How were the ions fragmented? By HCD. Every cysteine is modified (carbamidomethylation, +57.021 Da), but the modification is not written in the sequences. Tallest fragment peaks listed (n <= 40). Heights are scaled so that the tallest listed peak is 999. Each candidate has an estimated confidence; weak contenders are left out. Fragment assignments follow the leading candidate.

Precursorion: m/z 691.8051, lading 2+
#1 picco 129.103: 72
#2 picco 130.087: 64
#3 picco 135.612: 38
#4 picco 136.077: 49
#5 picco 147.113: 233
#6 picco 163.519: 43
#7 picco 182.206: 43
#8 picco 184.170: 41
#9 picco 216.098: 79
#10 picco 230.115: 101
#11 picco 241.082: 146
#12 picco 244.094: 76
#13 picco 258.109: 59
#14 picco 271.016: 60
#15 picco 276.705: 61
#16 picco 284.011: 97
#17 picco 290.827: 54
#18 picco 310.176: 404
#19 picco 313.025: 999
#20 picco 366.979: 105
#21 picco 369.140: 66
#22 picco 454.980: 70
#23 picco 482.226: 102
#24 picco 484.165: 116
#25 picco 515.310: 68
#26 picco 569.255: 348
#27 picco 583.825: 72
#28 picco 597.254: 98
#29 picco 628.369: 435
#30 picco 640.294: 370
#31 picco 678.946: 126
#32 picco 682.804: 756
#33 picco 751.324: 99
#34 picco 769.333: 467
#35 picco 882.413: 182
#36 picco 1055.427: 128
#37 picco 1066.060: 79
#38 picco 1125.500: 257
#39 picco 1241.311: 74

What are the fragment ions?
147.11 y(1)
310.18 y(2)
482.23 y(4)
569.26 y(5)
640.29 y(6)
769.33 y(7)
882.41 y(8)
1125.50 y(10)
258.11 b(2)
129.10 y(1)-H2O
130.09 y(1)-NH3
751.32 y(7)-H2O
241.08 b(2)-NH3
369.14 b(3)-H2O
484.17 b(4)-NH3
597.25 b(5)-NH3
1055.43 b(10)-H2O
230.12 a(2)
682.80 prec-H2O²⁺
216.10 internal ASG
244.09 internal EN
136.08 Y immonium

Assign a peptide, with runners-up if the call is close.
QEENLEASGDYK (90%)

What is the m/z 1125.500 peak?
The signal at m/z 1125.500 corresponds to y(10), namely the last 10 residues (ENLEASGDYK), charge 1+.

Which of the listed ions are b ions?
b2.

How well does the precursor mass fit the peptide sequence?
m/z (calc) = 691.8072; error = -3.0 ppm.